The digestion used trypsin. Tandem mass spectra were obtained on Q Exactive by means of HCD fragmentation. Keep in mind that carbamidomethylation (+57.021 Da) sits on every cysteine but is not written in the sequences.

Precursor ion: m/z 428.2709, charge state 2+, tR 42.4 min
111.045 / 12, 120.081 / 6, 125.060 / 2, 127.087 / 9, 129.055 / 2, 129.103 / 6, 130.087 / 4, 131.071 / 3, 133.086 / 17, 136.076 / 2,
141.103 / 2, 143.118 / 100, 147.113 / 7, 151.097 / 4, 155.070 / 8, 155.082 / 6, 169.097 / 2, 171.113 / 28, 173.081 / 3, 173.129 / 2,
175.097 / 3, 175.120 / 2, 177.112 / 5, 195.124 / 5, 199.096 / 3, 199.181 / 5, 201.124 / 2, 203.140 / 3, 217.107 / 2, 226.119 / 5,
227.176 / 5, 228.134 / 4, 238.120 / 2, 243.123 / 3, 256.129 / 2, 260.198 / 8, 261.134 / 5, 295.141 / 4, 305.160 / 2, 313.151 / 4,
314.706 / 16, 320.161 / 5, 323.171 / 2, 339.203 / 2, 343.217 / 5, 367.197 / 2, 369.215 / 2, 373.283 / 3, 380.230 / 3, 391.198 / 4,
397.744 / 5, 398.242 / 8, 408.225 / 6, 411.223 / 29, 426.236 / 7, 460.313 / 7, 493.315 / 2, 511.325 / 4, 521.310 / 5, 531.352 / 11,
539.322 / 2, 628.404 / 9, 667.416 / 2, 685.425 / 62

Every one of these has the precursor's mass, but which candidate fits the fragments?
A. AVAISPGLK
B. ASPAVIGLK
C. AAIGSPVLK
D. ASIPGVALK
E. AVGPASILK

E; AVGPASILK. Ion types: b and y; matched: 6 for A, 5 for B, 2 for C, 4 for D and 11 for E.

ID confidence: confident, 99%
Assignments:
143.118 a2
685.425 y7
171.113 b2
314.706 y6++
531.352 y5
127.087 internal GP-CO
628.404 y6
260.198 y2
460.313 y4
147.113 y1
129.103 y1-H2O
155.082 internal GP
199.181 internal IL-CO
226.119 internal GPA
343.217 y7++
227.176 internal IL
313.151 internal GPAS
130.087 y1-NH3
228.134 b3
373.283 y3
256.129 internal PAS
369.215 internal PASI
238.120 internal PAS-H2O
169.097 internal PA
201.124 internal SI
667.416 y7-H2O
173.129 internal SI-CO
141.103 internal PA-CO